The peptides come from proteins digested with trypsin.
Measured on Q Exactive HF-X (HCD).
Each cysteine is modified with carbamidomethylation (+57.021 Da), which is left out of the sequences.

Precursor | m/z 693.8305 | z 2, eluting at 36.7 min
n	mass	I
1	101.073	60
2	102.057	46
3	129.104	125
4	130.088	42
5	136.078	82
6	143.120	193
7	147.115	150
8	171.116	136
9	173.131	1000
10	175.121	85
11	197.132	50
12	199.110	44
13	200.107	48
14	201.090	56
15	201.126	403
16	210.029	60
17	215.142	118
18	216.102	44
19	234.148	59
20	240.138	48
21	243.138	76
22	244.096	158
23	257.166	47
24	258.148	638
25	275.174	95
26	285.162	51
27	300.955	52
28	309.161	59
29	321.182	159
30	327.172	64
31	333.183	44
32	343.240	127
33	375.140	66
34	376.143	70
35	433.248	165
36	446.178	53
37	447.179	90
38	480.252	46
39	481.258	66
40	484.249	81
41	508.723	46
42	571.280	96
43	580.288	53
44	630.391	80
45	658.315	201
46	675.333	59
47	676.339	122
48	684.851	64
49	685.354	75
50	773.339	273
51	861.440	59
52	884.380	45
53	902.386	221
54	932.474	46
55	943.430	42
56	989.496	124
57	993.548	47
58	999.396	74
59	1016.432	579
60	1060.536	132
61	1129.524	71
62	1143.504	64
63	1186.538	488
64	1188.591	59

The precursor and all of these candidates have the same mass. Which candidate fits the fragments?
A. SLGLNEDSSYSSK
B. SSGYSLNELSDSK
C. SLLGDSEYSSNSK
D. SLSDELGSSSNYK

Best fit: A
Matching the b and y ions to the spectrum gives 12 for A, 2 for B, 5 for C and 3 for D.

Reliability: firm
Fragment ions:
| m/z | ion |
|---|---|
| 102.057 | E immonium |
| 129.104 | y1-H2O |
| 130.088 | y1-NH3 |
| 136.078 | Y immonium |
| 143.120 | internal-LG-CO |
| 147.115 | y1 |
| 171.116 | internal-LG |
| 173.131 | a2 |
| 201.126 | b2 |
| 216.102 | internal-NE-CO |
| 234.148 | y2 |
| 240.138 | b3-H2O |
| 244.096 | internal-NE |
| 258.148 | b3 |
| 285.162 | internal-GLN |
| 321.182 | y3 |
| 484.249 | y4 |
| 508.723 | y9++ |
| 571.280 | y5 |
| 658.315 | y6 |
| 773.339 | y7 |
| 884.380 | y8-H2O |
| 902.386 | y8 |
| 999.396 | y9-NH3 |
| 1016.432 | y9 |
| 1129.524 | y10 |
| 1186.538 | y11 |